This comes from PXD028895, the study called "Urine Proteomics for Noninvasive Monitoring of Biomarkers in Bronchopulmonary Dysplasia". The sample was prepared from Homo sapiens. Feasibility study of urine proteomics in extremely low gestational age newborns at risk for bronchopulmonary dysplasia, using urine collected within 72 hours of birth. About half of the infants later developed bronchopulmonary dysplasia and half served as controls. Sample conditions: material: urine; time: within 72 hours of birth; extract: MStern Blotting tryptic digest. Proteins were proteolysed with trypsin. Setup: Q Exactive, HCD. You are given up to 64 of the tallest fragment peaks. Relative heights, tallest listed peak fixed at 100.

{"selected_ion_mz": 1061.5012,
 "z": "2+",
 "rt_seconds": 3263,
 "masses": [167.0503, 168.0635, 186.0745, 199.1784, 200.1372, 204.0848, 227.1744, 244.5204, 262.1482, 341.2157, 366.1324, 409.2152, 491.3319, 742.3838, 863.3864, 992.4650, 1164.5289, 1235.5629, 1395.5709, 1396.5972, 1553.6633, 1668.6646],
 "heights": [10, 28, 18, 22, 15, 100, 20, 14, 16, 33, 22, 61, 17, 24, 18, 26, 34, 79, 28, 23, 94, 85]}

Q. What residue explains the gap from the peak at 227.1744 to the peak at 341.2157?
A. The spacing comes out at 114.0413. That corresponds to asparagine (N), residue mass 114.0429.

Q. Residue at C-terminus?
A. R (arginine).

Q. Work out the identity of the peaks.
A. y2 +SR at 262.1482; y3 +F at 409.2152; y6 +SFV at 742.3838; y8 +SY at 992.4650; y9 +D[Carbamidomethyl] at 1164.5289; y10 +A at 1235.5629; y11 +C[Carbamidomethyl] at 1395.5709; y13 +GT at 1553.6633; y14 +D at 1668.6646; b2 +LL at 227.1744; b3 +N at 341.2157; a2 at 199.1784

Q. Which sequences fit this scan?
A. LLNLDGTC[Carbamidomethyl]AD[Carbamidomethyl]SYSFVFSR, high, 90%

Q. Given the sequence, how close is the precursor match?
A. The m/z should be 1061.4991 in theory, so the error is +2.0 ppm.

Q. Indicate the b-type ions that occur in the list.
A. b2 and b3.

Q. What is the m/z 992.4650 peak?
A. m/z: 992.4650 | Ion: y8 | Description: the last 8 residues (SYSFVFSR), charge 1+

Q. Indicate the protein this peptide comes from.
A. Retinol-binding protein 4 (RBP4, P02753), residues 140 to 157.